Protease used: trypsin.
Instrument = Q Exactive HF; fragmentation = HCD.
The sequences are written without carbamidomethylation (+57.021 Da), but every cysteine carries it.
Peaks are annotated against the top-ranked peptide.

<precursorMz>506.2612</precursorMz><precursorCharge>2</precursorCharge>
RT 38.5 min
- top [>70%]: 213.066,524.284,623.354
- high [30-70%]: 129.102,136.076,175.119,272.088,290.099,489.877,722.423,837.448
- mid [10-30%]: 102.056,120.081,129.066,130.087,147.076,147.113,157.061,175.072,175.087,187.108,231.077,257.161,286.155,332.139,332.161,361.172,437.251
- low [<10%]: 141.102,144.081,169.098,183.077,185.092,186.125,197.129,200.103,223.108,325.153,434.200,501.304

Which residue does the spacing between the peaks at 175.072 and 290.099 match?
Observed 115.027, residue mass 115.027, matched to aspartate (D).

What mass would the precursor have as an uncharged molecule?
The neutral mass is 1010.508 Da, from (m/z − 1.00728) × 2.

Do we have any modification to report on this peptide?
No modifications to list.

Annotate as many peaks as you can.
* 623.354 = y(5)
* 524.284 = y(4)
* 272.088 = b(3)-H2O
* 175.119 = y(1)
* 290.099 = b(3)
* 837.448 = y(7)
* 722.423 = y(6)
* 136.076 = Y immonium
* 147.076 = a(2)
* 187.108 = internal VS
* 175.072 = b(2)
* 157.061 = b(2)-H2O
* 437.251 = y(3)
* 257.161 = y(2)-NH3
* 169.098 = internal VS-H2O

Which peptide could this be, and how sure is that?
SSDVVSYVR
Confidence: 99%

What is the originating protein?
Protein phosphatase 2C 57 (PPH1, P49599, Arabidopsis thaliana), residues 304 to 312 (other genes whose proteins hold it: 3).